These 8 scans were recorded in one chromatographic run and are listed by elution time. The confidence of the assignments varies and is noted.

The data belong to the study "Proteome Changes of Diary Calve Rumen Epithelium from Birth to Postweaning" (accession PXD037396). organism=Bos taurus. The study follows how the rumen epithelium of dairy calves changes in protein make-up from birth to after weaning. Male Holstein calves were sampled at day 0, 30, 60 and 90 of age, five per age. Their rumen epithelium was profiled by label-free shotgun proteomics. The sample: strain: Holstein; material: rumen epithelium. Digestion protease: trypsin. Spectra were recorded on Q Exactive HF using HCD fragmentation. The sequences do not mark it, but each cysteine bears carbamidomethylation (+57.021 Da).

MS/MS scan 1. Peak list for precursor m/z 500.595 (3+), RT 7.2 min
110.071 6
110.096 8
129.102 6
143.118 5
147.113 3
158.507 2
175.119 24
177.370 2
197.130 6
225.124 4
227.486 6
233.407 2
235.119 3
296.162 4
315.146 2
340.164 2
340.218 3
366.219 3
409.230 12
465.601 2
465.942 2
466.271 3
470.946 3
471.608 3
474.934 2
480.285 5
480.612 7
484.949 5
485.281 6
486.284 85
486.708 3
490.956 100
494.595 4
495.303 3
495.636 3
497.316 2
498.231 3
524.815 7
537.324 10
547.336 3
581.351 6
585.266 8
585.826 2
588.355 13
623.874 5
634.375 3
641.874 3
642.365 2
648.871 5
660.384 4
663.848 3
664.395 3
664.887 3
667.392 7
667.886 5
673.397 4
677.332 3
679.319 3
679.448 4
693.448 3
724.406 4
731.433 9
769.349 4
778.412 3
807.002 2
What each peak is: 147.113: y1 +K | 497.316: y4 +RPP | 634.375: y5 +H | 731.433: y6 +P | 366.219: y6++ | 498.231: b4 | 585.266: b5 +S | 769.349: b7 +PS | 677.332: b12++ | 129.102: y1-H2O | 494.595: parent-H2O+++ | 110.071: H immonium
Shortlist:
- ERPDSPSPHRPPK (confidence 0.90)
Modifications: none; Protein: NAD-dependent protein deacylase sirtuin-6 (SIRT6, A0AAA9SJA1); Protein positions: 371-383; Measured neutral mass: 1498.763 Da

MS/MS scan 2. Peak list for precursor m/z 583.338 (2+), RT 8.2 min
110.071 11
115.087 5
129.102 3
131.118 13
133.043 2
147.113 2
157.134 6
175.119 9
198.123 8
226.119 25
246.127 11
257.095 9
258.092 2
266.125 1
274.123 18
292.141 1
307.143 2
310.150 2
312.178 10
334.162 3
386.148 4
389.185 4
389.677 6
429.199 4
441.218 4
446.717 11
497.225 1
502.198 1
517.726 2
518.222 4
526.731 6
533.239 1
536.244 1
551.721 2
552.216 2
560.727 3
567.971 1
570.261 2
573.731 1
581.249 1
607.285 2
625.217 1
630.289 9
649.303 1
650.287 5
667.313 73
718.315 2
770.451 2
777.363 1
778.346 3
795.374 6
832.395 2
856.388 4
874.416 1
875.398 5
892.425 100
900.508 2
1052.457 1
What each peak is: 147.113: y1 +K | 900.508: y8 | 129.102: y1-H2O | 110.071: H immonium
Shortlist:
- HKDVIINQAK (confidence 0.60)
Measured neutral mass: 1164.661 Da
Probable co-eluting peptide: ICPQPEEHR, charge 2, m/z 583.27; its peaks: 175.119: y1 | 274.123: b2 | 312.178: y2 | 441.218: y3 | 570.261: y4 | 667.313: y5 | 795.374: y6 | 892.425: y7 | 1052.457: y8

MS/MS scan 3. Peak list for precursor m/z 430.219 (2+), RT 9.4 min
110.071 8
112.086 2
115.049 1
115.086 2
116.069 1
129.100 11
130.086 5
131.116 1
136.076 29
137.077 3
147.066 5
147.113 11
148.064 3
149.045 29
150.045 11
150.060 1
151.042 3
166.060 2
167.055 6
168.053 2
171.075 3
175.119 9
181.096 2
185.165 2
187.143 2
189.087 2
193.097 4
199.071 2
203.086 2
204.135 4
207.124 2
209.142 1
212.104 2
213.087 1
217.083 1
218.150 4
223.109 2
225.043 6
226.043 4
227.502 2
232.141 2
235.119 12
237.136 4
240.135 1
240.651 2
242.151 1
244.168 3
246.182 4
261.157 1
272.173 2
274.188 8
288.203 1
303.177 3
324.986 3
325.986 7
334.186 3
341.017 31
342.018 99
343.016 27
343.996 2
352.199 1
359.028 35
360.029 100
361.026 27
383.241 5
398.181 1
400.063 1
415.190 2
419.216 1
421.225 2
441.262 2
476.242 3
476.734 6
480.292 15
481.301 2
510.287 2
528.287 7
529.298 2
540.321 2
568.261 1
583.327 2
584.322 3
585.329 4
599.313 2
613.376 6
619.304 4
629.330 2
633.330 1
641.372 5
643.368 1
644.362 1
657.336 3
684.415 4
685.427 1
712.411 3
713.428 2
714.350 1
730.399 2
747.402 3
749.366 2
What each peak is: 147.113: y1 +K | 246.182: y2 +V | 383.241: y3 +H | 480.292: y4 +P | 240.651: y4++ | 643.368: y5 +Y | 730.399: y6 +S | 217.083: b2 +ES | 130.086: y1-NH3 | 232.141: y4-NH3++ | 199.071: b2-H2O | 189.087: a2 | 110.071: H immonium | 136.076: Y immonium
Shortlist:
- ESYPHVK (confidence 0.90)
Modifications: none; Protein: Perilipin (PLIN3, Q3SX32); Protein positions: 51-57; Measured neutral mass: 858.423 Da

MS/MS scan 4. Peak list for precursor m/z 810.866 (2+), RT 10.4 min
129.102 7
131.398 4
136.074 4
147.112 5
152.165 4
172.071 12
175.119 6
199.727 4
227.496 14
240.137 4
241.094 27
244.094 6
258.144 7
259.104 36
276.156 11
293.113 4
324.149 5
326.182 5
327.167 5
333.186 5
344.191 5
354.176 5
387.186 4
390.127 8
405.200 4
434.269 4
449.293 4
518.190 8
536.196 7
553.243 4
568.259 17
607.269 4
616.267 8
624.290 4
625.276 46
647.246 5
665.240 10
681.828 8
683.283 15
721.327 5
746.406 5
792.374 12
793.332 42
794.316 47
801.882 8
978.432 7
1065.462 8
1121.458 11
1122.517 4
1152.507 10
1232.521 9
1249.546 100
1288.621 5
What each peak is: 147.112: y1 +K | 276.156: y2 +E | 405.200: y3 +E | 721.327: y5 +CR | 792.374: y6 +A | 978.432: y8 +GE | 1065.462: y9 +S | 1152.507: y10 +S | 1249.546: y11 +P | 625.276: y11++ | 681.828: y12++ +L | 172.071: b2 +GN | 259.104: b3 +S | 129.102: y1-H2O | 258.144: y2-H2O | 387.186: y3-H2O | 1232.521: y11-NH3 | 616.267: y11-H2O++ | 241.094: b3-H2O | 354.176: b4-H2O
Shortlist:
- GNSLPSSGEACREEK (confidence 0.99)
Modifications: only the fixed ones; Protein: N-alpha-acetyltransferase 10 (NAA10, Q2KI14); Protein positions: 184-198; Measured neutral mass: 1619.717 Da

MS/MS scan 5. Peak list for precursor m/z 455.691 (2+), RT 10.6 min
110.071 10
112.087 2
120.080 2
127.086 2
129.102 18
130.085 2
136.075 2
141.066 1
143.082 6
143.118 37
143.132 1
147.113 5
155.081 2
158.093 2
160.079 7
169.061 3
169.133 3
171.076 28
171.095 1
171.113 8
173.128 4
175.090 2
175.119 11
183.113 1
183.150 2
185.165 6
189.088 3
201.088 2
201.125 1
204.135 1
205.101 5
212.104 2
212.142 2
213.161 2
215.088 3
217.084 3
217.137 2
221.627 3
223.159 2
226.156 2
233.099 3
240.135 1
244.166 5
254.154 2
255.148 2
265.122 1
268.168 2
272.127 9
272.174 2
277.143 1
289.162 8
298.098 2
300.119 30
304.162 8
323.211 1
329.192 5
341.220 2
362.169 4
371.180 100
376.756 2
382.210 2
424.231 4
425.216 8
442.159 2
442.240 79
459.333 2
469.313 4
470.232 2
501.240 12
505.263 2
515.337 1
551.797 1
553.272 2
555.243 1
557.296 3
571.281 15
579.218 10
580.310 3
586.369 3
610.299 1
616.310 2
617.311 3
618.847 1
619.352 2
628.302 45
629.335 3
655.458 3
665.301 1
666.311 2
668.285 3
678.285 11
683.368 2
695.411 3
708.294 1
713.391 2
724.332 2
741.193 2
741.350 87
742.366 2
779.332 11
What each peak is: 175.119: y1 +R | 304.162: y2 +E | 579.218: y4 +CD | 678.285: y5 +V | 779.332: y6 +T | 233.099: b2 +MT | 158.093: y1-NH3 | 215.088: b2-H2O | 205.101: a2 | 112.087: R-NH3 immonium
Shortlist:
- MTVCDER (confidence 0.90)
Modifications: only the fixed ones; Protein: Tumor-associated calcium signal transducer 2 (TACSTD2, F1MSN2); Protein positions: 37-43; Measured neutral mass: 909.367 Da

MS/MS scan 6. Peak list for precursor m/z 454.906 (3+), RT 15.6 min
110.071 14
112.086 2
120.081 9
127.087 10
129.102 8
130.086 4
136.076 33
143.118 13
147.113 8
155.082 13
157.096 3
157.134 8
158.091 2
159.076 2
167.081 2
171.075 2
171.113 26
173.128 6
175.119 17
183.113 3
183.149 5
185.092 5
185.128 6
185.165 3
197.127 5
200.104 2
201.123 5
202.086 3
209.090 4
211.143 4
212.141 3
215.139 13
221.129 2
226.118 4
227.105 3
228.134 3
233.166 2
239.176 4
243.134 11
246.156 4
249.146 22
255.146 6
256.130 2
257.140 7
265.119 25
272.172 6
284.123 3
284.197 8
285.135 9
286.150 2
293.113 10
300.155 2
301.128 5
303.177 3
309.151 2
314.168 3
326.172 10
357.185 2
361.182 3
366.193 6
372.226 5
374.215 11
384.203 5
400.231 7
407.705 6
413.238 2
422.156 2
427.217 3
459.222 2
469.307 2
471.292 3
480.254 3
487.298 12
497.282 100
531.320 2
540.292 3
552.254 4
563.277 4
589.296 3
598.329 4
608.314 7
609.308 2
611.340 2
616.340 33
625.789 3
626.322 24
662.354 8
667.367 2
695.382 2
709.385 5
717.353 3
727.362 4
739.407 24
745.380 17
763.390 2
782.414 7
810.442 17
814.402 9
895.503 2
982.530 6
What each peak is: 147.113: y1 +K | 372.226: y4 +GPA | 471.292: y5 +V | 695.382: y7 +SH | 782.414: y8 +S | 895.503: y9 +L | 982.530: y10 +S | 540.292: y11++ +P | 155.082: b2 +GP | 284.123: b3 +E | 129.102: y1-H2O | 130.086: y1-NH3 | 201.123: y2-NH3 | 563.277: b6-H2O | 127.087: a2 | 256.130: a3 | 110.071: H immonium
Shortlist:
- GPEPSLSSHVGPAK (confidence 0.90)
Modifications: none; Protein: Zona occludens protein 1 (TJP1, A0AAA9S4Y0); Protein positions: 1080-1093; Measured neutral mass: 1361.696 Da
Probable co-eluting peptide: VAIEPGAPR, charge 2, m/z 455.26; its peaks: 171.113: b2 | 175.119: y1 | 272.172: y2 | 284.197: b3 | 400.231: y4 | 413.238: b4 | 497.282: y5 | 626.322: y6 | 739.407: y7 | 810.442: y8

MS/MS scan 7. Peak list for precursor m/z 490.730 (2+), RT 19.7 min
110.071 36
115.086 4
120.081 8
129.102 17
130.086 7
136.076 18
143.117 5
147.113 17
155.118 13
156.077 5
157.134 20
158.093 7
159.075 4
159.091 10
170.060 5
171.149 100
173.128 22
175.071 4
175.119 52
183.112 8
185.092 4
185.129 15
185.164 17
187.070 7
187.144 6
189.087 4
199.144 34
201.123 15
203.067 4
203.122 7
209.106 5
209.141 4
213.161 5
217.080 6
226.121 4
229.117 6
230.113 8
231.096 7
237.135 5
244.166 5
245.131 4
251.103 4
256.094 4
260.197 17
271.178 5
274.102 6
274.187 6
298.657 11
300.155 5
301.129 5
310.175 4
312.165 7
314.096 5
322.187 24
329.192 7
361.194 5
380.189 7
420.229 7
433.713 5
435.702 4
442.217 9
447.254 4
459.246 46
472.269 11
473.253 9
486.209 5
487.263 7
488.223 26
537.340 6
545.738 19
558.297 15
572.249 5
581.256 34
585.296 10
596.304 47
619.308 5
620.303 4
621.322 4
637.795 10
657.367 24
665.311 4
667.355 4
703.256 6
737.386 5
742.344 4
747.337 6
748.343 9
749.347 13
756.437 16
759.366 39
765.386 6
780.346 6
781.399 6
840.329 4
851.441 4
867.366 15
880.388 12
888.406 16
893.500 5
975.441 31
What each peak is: 147.113: y1 +K | 260.197: y2 +L | 420.229: y3 +C | 665.311: y5 +NM | 780.346: y6 +D | 867.366: y7 +S | 201.123: b2 +LS | 129.102: y1-H2O | 130.086: y1-NH3 | 183.112: b2-H2O | 703.256: b6-H2O | 173.128: a2
Shortlist:
- LSDNMCLK (confidence 0.90)
Modifications: only the fixed ones; Protein: Fatty acid desaturase 6 (FADS6, A2VE15); Protein positions: 286-293; Measured neutral mass: 979.445 Da
Probable co-eluting peptide: LDYGQHVVAGTPGR, charge 3, m/z 490.59; its peaks: 175.119: y1 | 229.117: b2 | 329.192: y3 | 487.263: y5 | 558.297: y6 | 657.367: y7 | 756.437: y8 | 893.500: y9

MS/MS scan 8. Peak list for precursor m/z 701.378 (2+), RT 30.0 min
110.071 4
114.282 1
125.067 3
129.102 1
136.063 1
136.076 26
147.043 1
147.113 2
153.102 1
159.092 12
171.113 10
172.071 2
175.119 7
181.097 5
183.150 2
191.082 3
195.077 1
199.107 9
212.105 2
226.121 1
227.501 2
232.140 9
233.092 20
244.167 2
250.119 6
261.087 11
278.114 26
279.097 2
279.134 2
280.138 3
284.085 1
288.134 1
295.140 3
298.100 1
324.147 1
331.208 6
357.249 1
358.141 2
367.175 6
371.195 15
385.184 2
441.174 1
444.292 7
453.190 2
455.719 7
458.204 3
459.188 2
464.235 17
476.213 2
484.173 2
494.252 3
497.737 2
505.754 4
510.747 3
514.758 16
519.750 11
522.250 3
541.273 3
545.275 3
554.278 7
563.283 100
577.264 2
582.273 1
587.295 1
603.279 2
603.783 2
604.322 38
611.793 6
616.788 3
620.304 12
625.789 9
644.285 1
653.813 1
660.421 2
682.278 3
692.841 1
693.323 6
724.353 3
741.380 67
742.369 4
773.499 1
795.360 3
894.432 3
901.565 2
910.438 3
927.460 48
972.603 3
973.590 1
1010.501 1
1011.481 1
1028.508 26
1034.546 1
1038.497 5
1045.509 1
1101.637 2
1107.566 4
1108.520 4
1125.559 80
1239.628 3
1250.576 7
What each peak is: 147.113: y1 +K | 357.249: y3 +PL | 660.421: y5 +FR | 773.499: y6 +I | 901.565: y7 +Q | 972.603: y8 +A | 1101.637: y9 +E | 172.071: b2 +GN | 1045.509: b9 | 129.102: y1-H2O | 284.085: b3-NH3 | 484.173: b5-NH3
Shortlist:
- GNEEAQIFRPLK (confidence 0.90)
Modifications: none; Protein: 116 kDa U5 small nuclear ribonucleoprotein component (EFTUD2, A4FUD3); Protein positions: 570-581; Measured neutral mass: 1400.741 Da